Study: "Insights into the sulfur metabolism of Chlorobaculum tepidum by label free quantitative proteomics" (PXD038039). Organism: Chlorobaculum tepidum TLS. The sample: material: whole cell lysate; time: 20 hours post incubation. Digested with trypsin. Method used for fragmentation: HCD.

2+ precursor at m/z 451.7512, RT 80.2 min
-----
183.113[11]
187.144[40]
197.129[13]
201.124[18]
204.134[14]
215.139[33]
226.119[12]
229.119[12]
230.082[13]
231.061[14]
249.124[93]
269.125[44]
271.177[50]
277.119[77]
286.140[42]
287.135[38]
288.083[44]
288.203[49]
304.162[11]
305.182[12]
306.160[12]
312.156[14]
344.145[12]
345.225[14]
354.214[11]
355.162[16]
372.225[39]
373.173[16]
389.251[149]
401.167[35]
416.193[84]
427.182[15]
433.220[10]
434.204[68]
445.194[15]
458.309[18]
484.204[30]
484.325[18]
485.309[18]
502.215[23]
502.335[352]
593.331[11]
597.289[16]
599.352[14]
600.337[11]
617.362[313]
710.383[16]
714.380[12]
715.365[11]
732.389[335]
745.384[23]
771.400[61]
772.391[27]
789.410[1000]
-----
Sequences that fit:
- LGDDLTIR (firm, 99%)
Modifications: none
Formula: C38H67N11O14
Error: +1.1 ppm
Intensity explained: 80%
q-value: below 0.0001
From protein: arsenite-transporting ATPase (CT0980, Q8KDR5)
Protein positions: 352-359
Species: Chlorobaculum tepidum
Residues the ladder does not order: I7-R8
Labelled peaks:
| m/z | ion |
|---|---|
| 789.410 | y7 |
| 502.335 | y4 |
| 732.389 | y6 |
| 617.362 | y5 |
| 389.251 | y3 |
| 771.400 | y7-H2O |
| 271.177 | y2-NH3 |
| 288.203 | y2 |
| 288.083 | int(GDD) |
| 286.140 | b3 |
| 187.144 | int(LT-CO) |
| 372.225 | y3-NH3 |
| 401.167 | b4 |
| 215.139 | int(LT) |
| 772.391 | y7-NH3 |
| 201.124 | int(DL-CO) |
| 485.309 | y4-NH3 |
| 484.325 | y4-H2O |
| 373.173 | a4 |
| 597.289 | b6-H2O |
| 445.194 | int(DDLT) |
| 599.352 | y5-H2O |
| 231.061 | int(DD) |
| 197.129 | int(LT-H2O) |
| 714.380 | y6-H2O |
| 344.145 | int(DDL) |
| 229.119 | int(DL) |
| 715.365 | y6-NH3 |
| 600.337 | y5-NH3 |